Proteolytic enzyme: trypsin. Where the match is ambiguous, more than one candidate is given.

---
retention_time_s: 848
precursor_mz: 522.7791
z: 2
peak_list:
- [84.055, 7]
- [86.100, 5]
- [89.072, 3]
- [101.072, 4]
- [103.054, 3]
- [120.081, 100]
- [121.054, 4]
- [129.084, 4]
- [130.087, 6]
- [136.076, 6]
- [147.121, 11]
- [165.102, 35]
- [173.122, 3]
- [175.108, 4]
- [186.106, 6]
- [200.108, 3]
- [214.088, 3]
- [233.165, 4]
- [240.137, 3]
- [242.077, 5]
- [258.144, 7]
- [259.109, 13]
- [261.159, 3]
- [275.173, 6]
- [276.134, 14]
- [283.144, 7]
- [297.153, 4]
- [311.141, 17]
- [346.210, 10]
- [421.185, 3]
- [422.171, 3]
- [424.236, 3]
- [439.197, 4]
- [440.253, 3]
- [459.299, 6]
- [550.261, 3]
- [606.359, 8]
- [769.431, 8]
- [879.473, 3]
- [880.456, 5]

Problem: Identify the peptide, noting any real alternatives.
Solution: FQYFIAQK
Chance of being right: 0.99

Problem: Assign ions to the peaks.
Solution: {"101.072": "imm(Q)", "120.081": "imm(F)", "130.087": "y_1-NH3", "136.076": "imm(Y)", "200.108": "int. AQ", "233.165": "int. FI-CO", "258.144": "y_2-NH3", "259.109": "b_2-NH3", "261.159": "int. FI", "275.173": "y_2", "276.134": "b_2", "283.144": "int. YF-CO", "311.141": "int. YF", "346.210": "y_3", "421.185": "b_3-H2O", "422.171": "b_3-NH3", "439.197": "b_3", "459.299": "y_4", "606.359": "y_5", "769.431": "y_6", "880.456": "b_7-H2O"}

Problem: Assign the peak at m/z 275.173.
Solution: m/z 275.173 corresponds to y_2, i.e. the last 2 residues (QK), charge 1+.

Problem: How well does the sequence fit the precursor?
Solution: theoretical_mz=522.7793; error=-0.4 ppm.

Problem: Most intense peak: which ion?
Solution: The peak at m/z 120.081 is imm(F): the immonium ion of phenylalanine.